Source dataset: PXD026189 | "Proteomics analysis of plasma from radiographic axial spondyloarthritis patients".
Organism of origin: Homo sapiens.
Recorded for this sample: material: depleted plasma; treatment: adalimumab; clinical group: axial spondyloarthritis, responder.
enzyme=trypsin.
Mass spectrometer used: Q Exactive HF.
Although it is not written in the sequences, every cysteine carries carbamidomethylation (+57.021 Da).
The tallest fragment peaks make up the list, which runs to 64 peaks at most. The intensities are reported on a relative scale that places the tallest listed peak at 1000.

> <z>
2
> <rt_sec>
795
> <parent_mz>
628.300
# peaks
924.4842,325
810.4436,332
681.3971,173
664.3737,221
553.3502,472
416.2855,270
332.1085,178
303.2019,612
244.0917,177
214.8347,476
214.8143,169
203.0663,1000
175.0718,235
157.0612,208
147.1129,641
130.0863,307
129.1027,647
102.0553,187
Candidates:
  SDENEQHLGVK (prob. 99%)
Modified residues: none
Chemical formula: C51H82N16O21
Theoretical neutral mass: 1254.5840 Da
Source protein: Mannan-binding lectin serine protease 1 (MASP1, P48740)
Location: 526-536
Protein's organism: Homo sapiens
Residues the ladder does not order: S1-D2, G9-V10
Ion assignments: 102.0553 immonium E, 129.1027 y1-H2O, 130.0863 y1-NH3, 147.1129 y1, 175.0718 a2, 203.0663 b2, 244.0917 internal EN, 303.2019 y3, 332.1085 b3, 416.2855 y4, 553.3502 y5, 664.3737 y6-NH3, 681.3971 y6, 810.4436 y7, 924.4842 y8